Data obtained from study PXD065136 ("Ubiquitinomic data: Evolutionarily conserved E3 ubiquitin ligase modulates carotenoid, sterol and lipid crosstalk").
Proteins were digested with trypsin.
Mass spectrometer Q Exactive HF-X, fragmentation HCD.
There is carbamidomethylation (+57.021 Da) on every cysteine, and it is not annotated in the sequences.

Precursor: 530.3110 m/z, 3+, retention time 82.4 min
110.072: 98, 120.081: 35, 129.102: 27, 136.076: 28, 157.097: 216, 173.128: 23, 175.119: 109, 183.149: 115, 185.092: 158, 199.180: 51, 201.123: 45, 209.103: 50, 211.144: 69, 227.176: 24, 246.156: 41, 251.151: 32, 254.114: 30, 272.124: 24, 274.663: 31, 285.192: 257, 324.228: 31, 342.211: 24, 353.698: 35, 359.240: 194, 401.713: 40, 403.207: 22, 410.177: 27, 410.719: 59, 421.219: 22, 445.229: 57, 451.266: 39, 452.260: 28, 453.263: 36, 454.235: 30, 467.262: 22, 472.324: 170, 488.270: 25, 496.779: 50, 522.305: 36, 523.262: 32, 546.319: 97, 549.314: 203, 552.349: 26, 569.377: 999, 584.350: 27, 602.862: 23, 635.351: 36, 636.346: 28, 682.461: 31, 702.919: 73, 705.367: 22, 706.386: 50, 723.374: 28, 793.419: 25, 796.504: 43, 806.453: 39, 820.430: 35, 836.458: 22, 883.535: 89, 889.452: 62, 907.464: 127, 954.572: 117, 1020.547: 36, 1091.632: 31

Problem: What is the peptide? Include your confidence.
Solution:
1. SPSLLHASNLPILAR 0.99

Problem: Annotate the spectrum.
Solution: 110.072 imm. H, 157.097 a2, 173.128 internal SL-CO, 175.119 y1, 183.149 internal LP-CO, 185.092 b2, 199.180 internal LL-CO, 201.123 internal SL, 209.103 internal HA, 211.144 internal LP, 227.176 internal LL, 246.156 y2, 251.151 internal LH, 254.114 b3-H2O, 272.124 b3, 285.192 y5^2+, 324.228 internal LPI, 342.211 y3-NH3, 353.698 b7^2+, 359.240 y3, 410.177 internal HASN, 445.229 b9-H2O^2+, 451.266 internal SLLH, 454.235 b9^2+, 472.324 y4, 546.319 y10^2+, 552.349 y5-NH3, 569.377 y5, 602.862 y11^2+, 635.351 b6, 682.461 y6, 702.919 y13^2+, 706.386 b7, 793.419 b8, 796.504 y7, 883.535 y8, 889.452 b9-H2O, 907.464 b9, 954.572 y9, 1020.547 b10, 1091.632 y10

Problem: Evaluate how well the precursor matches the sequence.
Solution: The m/z calculates to 530.3105, so the error is +0.9 ppm.

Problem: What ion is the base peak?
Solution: m/z: 569.377 | Ion: y5 | Description: the last 5 residues (PILAR), charge 1+